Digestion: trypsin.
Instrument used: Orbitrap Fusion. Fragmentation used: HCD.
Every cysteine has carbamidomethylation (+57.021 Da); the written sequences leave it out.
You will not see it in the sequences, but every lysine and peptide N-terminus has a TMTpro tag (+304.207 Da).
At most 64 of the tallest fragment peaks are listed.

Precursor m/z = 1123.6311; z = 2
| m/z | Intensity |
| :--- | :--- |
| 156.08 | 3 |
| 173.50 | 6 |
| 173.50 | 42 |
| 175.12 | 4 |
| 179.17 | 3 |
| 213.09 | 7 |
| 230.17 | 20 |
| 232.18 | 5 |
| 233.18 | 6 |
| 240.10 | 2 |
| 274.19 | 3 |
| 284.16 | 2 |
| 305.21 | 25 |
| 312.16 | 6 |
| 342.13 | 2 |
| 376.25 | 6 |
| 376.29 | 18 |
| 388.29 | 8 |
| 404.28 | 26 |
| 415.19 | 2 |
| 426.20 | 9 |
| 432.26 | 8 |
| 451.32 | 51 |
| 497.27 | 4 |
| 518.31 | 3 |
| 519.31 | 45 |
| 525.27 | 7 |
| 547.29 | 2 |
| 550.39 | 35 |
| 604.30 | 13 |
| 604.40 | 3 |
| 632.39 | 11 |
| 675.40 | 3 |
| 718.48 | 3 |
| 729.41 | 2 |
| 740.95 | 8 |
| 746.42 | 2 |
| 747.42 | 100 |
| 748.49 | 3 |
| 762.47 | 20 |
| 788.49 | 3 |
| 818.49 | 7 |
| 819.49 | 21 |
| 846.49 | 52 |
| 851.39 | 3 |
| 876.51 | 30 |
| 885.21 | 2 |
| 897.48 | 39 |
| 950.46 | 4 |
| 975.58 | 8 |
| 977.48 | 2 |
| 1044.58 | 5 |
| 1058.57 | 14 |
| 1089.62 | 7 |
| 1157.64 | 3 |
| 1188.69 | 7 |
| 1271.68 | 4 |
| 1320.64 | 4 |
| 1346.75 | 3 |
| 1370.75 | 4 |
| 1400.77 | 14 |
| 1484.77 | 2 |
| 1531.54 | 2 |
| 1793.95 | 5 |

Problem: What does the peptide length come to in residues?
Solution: The peptide is 16 residues long.

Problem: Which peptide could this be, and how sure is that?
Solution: VDIDVPDVNVGGPDVK (99%)

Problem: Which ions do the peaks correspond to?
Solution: y1 451.32, y2 550.39, y4 762.47, y5 819.49, y6 876.51, y7 975.58, y8 1089.62, y9 1188.69, y11 1400.77, b1 404.28, b2 519.31, b3 632.39, b4 747.42, b5 846.49, b7 1058.57, b8 1157.64, b9 1271.68, b10 1370.75, b4-18 729.41, a1 376.29, a3 604.40, a5 818.49, int. PD 213.09, int. DVP 312.16, int. PDVN 426.20, int. PDVNV 525.27, cleaved tag 305.21

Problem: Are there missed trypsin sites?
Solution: No missed sites.

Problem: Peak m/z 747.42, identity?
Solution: m/z 747.42: b4, the first 4 residues (VDID), charge 1+.